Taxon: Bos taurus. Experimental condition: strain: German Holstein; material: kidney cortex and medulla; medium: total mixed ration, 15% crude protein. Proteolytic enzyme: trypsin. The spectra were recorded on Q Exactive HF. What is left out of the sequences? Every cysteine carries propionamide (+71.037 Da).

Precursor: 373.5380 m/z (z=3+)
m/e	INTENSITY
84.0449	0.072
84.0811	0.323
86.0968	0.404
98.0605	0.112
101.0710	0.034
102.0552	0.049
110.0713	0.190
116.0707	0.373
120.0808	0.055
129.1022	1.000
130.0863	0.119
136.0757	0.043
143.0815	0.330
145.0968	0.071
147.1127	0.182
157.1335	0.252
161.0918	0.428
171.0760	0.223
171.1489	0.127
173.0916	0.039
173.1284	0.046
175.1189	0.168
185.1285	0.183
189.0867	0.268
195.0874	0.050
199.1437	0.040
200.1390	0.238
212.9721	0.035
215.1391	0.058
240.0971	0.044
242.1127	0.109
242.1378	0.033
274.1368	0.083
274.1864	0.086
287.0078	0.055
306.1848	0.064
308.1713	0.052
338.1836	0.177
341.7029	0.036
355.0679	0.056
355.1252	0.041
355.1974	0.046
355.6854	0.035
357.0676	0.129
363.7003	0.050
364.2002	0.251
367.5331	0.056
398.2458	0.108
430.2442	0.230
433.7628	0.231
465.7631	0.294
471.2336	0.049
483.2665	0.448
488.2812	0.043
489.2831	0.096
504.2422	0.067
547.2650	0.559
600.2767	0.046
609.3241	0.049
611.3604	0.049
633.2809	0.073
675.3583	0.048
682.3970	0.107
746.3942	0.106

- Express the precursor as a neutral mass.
  M = (m/z − 1.00728) × 3 = 1117.592 Da.

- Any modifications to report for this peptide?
  Yes. To be listed: oxidation on M9.

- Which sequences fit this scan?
  STALAKPQM(ox)R, 99%

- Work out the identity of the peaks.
  84.0449 -> immonium Q-NH3 | 84.0811 -> immonium K-NH3 | 86.0968 -> immonium L/I | 101.0710 -> immonium Q | 161.0918 -> a2 | 171.0760 -> b2-H2O | 175.1189 -> y1 | 189.0867 -> b2 | 242.1127 -> b3-H2O | 242.1378 -> y4-CH4SO²⁺ | 274.1368 -> y4²⁺ | 306.1848 -> y5-CH4SO²⁺ | 338.1836 -> y5²⁺ | 355.1974 -> b4-H2O | 367.5331 -> parent-H2O³⁺ | 398.2458 -> y7-CH4SO²⁺ | 430.2442 -> y7²⁺ | 433.7628 -> y8-CH4SO²⁺ | 465.7631 -> y8²⁺ | 483.2665 -> y4-CH4SO | 547.2650 -> y4 | 611.3604 -> y5-CH4SO | 675.3583 -> y5 | 682.3970 -> y6-CH4SO | 746.3942 -> y6

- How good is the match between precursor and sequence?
  The m/z calculates to 373.5377, so the error is +0.7 ppm.

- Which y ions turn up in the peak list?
  y1, y4, y5, y6, y7 and y8.

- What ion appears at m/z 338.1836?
  The peak at m/z 338.1836 is y5²⁺: the last 5 residues (KPQMR), charge 2+.

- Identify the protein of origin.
  Cytochrome c oxidase subunit 6C (COX6C, P04038), residues 2 to 11.